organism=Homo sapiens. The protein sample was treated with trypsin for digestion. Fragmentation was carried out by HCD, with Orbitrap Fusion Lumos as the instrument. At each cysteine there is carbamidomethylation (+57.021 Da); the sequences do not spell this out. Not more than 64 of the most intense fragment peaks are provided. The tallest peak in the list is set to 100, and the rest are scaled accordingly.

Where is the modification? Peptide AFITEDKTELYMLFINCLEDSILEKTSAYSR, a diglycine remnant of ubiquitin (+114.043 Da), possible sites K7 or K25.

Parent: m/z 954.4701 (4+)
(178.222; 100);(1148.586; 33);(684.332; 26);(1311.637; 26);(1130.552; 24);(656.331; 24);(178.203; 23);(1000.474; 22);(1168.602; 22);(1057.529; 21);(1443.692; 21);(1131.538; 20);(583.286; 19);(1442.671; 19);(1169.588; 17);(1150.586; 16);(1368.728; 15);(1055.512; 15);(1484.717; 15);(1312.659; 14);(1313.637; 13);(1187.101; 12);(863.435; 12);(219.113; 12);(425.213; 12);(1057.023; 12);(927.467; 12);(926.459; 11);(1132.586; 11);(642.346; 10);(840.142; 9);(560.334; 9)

The answer is K25, corresponding to AFITEDKTELYMLFINCLEDSILEK[GG]TSAYSR. Evidence: y18²⁺ at 1130.552, b10 at 1148.586 and b11 at 1311.637. Fits K25. Does not fit K7.

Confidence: 0.99
Peaks accounted for: 425.213 (y3), 583.286 (y5), 684.332 (y6), 926.459 (y7), 1055.512 (y8), 1168.602 (y9), 1368.728 (y11), 863.435 (y14²⁺), 1000.474 (y16²⁺), 1057.023 (y17²⁺), 1130.552 (y18²⁺), 1187.101 (y19²⁺), 927.467 (y22³⁺), 219.113 (b2), 1148.586 (b10), 1311.637 (b11), 656.331 (b11²⁺), 1442.671 (b12), 1150.586 (y9-H2O), 1131.538 (b10-NH3), 1057.529 (y17²⁺ iso1)